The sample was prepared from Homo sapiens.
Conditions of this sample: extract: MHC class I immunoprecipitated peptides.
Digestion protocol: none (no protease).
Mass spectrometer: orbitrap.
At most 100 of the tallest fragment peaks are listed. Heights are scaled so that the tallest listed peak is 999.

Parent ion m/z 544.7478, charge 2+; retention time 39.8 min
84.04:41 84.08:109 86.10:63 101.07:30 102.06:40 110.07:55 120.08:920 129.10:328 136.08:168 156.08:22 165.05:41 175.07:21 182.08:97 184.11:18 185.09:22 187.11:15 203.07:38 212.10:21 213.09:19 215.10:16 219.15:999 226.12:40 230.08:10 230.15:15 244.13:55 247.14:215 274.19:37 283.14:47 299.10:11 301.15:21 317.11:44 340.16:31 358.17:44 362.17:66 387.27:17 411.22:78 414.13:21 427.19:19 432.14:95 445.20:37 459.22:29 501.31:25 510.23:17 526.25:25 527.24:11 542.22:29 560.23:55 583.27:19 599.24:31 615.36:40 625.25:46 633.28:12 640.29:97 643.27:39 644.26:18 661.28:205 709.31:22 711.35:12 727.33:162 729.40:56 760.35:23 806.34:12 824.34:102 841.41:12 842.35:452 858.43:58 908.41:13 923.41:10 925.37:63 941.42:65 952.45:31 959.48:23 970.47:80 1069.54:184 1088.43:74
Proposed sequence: FVDSGGDKTY
Reliability: confident, 99%
Not ruled out: none found
Monoisotopic mass: 1087.4822 Da; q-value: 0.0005; Protein match: Nuclear pore complex protein Nup133 (NUP133, Q8WUM0); Protein positions: 200-209; Neutral mass: 1087.481 Da
What each peak is:
| m/z | ion |
|---|---|
| 182.08 | y1 +Y |
| 411.22 | y3 +KT |
| 526.25 | y4 +D |
| 583.27 | y5 +G |
| 640.29 | y6 +G |
| 727.33 | y7 +S |
| 842.35 | y8 +D |
| 941.42 | y9 +V |
| 247.14 | b2 +FV |
| 362.17 | b3 +D |
| 283.14 | y5-H2O 2+ |
| 709.31 | y7-H2O |
| 824.34 | y8-H2O |
| 923.41 | y9-H2O |
| 445.20 | b9-H2O 2+ |
| 219.15 | a2 |
| 175.07 | internal DS-CO |
| 187.11 | internal VD-CO |
| 203.07 | internal DS |
| 215.10 | internal VD |
| 230.08 | internal GGD |
| 230.15 | internal KT |
| 244.13 | internal DK |
| 301.15 | internal GDK |
| 317.11 | internal DSGG |
| 358.17 | internal GGDK |
| 84.08 | Imm-K-NH3 |
| 120.08 | Imm-F |
| 136.08 | Imm-Y |